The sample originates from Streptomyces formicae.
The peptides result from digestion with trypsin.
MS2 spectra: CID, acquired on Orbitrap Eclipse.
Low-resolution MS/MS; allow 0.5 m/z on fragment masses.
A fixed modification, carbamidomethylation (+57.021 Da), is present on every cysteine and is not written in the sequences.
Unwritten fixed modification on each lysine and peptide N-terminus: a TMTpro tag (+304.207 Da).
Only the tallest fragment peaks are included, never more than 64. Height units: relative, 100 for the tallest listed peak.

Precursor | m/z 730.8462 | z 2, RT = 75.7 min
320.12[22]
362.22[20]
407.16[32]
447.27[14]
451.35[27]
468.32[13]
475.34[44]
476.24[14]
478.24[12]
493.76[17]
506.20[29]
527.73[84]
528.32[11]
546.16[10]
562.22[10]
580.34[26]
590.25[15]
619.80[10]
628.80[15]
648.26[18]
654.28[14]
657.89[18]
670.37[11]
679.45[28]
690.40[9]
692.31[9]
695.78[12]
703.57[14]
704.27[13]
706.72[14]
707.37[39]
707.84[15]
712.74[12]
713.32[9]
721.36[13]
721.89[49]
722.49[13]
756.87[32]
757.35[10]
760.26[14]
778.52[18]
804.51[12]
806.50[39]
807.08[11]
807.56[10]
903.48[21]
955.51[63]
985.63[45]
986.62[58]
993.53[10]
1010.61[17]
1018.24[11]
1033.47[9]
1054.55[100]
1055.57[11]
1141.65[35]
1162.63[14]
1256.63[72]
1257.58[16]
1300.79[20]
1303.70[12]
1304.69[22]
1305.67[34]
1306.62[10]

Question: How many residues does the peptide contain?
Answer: Residues: 10.

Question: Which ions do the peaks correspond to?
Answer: 1054.55 = b7+; 1256.63 = b9+; 955.51 = b6+; 721.89 = precursor-H2O++; 1141.65 = b8+; 407.16 = y3+; 506.20 = y4+; 320.12 = y2+; 1257.58 = b9+ M+1; 654.28 = b3+; 468.32 = b1+; 1055.57 = b7+ M+1; 993.53 = y9+; 692.31 = y6+

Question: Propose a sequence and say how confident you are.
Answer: YSVDGEVSDW
Match probability: 99%

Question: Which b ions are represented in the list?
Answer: b1, b3, b6, b7, b8 and b9.

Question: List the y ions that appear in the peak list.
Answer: y2, y3, y4, y6 and y9.

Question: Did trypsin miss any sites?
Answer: None present.